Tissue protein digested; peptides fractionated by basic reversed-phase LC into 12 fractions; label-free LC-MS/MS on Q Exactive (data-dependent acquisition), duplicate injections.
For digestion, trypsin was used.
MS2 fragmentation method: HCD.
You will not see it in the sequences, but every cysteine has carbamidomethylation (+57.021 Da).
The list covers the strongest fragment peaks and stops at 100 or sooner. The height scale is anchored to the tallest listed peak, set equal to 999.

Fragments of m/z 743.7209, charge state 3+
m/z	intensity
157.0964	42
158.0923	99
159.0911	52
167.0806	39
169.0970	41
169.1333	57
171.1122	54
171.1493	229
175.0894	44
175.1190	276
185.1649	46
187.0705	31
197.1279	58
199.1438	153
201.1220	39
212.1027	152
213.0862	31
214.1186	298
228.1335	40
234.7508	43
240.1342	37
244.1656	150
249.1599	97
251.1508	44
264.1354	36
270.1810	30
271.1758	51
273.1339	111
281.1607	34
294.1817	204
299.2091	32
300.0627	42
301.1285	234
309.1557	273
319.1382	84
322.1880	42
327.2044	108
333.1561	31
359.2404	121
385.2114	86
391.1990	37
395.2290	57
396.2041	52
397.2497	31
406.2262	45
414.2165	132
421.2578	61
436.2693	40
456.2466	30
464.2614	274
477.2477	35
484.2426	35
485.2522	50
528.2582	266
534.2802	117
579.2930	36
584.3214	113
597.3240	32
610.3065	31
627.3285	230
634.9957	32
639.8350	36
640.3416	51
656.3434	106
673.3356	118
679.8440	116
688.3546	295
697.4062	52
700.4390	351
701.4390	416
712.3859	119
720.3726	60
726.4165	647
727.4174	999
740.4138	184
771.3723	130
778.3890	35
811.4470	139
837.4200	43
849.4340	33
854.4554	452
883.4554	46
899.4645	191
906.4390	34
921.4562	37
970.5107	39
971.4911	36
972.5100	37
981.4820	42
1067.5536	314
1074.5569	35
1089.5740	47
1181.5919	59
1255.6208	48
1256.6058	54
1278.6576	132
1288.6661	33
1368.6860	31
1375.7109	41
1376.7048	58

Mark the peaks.
294.1817 = y2; 395.2290 = y3; 656.3434 = y5; 771.3723 = y6; 899.4645 = y7; 970.5107 = y8; 1067.5536 = y9; 534.2802 = y9^2+; 1181.5919 = y10; 1278.6576 = y11; 639.8350 = y11^2+; 1375.7109 = y12; 688.3546 = y12^2+; 883.4554 = y15^2+; 214.1186 = b2; 327.2044 = b3; 464.2614 = b4; 627.3285 = b5; 740.4138 = b6; 854.4554 = b7; 477.2477 = y8-NH3^2+; 679.8440 = y12-NH3^2+; 837.4200 = b7-NH3; 299.2091 = a3; 436.2693 = a4; 309.1557 = internal NPP; 322.1880 = internal AIH; 391.1990 = internal YIN; 414.2165 = internal IHY; 485.2522 = internal AIHY; 528.2582 = internal HYIN; 673.3356 = internal PAKDNF; 640.3416 = y11^2+ 13C; 1376.7048 = y12 13C

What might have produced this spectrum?
[Carbamyl]-VAIHYINPPNPAKDNFTFK
Posterior probability: 99%